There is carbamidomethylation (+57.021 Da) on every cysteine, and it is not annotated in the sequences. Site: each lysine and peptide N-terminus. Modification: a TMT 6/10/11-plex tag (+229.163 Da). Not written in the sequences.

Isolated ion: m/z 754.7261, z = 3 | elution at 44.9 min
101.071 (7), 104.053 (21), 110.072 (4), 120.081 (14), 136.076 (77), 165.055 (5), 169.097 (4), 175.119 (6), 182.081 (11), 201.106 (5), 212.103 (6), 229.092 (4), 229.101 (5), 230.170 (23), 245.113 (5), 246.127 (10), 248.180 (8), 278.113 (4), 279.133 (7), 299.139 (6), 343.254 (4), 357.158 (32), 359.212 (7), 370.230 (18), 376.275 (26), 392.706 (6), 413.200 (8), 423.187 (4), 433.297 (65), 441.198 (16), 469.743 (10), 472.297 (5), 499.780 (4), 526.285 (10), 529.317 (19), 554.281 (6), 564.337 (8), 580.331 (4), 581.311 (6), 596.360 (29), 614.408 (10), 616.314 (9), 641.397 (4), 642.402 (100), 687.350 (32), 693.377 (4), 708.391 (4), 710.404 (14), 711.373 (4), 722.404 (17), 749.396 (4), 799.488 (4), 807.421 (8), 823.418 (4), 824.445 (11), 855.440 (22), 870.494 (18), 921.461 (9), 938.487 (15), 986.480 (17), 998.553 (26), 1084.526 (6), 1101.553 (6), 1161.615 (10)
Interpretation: ELGLPMQYYNNNYGK, 99%
PTMs: only the fixed ones | Elemental formula: C97[13C]8H158N22[15N]2O29S | Error: +0.4 ppm | Backbone bonds with an ion: 13 of 14 | Residues the ladder does not order: P5-M6
Labelled peaks: 376.28 is y1; 433.30 is y2; 596.36 is y3; 710.40 is y4; 824.45 is y5; 938.49 is y6; 469.74 is y6++; 1101.55 is y7; 359.21 is b1; 472.30 is b2; 529.32 is b3; 642.40 is b4; 870.49 is b6; 998.55 is b7; 1161.62 is b8; 693.38 is y4-NH3; 807.42 is y5-NH3; 921.46 is y6-NH3; 1084.53 is y7-NH3; 614.41 is a4; 201.11 is int. PM-CO; 229.09 is int. NN; 229.10 is int. PM; 278.11 is int. YN; 357.16 is int. PMQ; 101.07 is Imm-Q; 104.05 is Imm-M; 136.08 is Imm-Y; 230.17 is tag ion

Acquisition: Origin (species): Oceanidesulfovibrio marinus. Experimental condition: run type: fraction series; strain: CS1; material: cells. Enzyme used for proteolysis: trypsin. These are HCD spectra acquired on Q Exactive Plus.